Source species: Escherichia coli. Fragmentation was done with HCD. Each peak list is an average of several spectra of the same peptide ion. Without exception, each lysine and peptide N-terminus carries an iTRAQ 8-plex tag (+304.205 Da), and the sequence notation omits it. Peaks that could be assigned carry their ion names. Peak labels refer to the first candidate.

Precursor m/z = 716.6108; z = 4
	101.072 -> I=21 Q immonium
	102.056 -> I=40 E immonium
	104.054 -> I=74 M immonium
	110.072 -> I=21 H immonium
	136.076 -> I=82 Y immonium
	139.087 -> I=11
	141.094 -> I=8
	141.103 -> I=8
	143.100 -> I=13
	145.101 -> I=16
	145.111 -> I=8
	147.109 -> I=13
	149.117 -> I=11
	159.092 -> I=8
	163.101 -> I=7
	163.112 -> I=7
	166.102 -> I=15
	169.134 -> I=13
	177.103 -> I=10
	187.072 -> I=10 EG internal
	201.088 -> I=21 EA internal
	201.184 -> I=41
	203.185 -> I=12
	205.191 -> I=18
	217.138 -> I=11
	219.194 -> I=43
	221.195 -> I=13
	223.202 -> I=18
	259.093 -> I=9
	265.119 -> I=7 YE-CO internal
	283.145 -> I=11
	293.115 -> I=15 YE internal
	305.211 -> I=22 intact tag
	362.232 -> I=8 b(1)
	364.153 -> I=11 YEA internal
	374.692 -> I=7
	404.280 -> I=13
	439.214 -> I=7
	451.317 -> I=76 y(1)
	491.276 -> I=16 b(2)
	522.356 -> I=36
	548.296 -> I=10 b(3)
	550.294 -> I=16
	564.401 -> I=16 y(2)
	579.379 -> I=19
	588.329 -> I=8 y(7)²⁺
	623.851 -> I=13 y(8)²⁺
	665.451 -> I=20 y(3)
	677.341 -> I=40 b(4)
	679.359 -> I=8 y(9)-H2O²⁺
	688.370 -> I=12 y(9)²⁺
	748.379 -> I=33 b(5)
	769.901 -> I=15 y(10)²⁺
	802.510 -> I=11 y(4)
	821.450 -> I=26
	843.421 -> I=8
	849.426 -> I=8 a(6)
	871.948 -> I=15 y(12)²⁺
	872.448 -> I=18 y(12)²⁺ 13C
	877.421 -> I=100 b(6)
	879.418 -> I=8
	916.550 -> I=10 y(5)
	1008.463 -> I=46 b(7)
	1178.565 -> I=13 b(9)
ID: GEGEAEMLGFYEAMQNHTIK (confident, 99%)
PTMs: only the fixed ones | Elemental formula: C111[13C]14H195N31[15N]2O39S2 | Monoisotopic mass: 2862.4142 Da | Matched intensity: 64% | Cleavages seen: 18 of 19 | From protein: Uncharacterized protein YbiB (ybiB, P30177) | Position in protein: 53-72 | Organism: Escherichia coli | Stretches of unproven order: M14-Q15